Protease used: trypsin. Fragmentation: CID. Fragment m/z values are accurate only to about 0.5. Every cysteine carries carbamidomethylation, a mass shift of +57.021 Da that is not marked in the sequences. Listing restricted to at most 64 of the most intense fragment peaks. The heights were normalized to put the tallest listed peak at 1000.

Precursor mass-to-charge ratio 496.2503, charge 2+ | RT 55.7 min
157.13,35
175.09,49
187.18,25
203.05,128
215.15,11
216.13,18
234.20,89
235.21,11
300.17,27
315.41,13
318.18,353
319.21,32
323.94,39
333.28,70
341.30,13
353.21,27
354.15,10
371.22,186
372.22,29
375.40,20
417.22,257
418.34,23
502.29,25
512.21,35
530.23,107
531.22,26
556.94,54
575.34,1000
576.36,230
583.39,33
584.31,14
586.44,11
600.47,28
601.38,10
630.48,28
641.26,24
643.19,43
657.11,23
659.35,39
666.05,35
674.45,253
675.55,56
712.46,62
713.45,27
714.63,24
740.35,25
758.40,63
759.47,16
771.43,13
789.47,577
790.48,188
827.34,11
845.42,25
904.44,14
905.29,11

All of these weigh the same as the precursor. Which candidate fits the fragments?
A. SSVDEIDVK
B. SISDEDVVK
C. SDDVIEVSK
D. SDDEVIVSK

Candidate C.

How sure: secure, 99%
Annotation:
mz,ion
175.09,a2
203.05,b2
234.20,y2
300.17,b3-H2O
318.18,b3
333.28,y3
417.22,b4
418.34,b4 13C
502.29,a5
512.21,b5-H2O
530.23,b5
531.22,b5 13C
575.34,y5
576.36,y5 13C
641.26,b6-H2O
659.35,b6
674.45,y6
675.55,y6 13C
740.35,b7-H2O
758.40,b7
759.47,b7 13C
789.47,y7
790.48,y7 13C
845.42,b8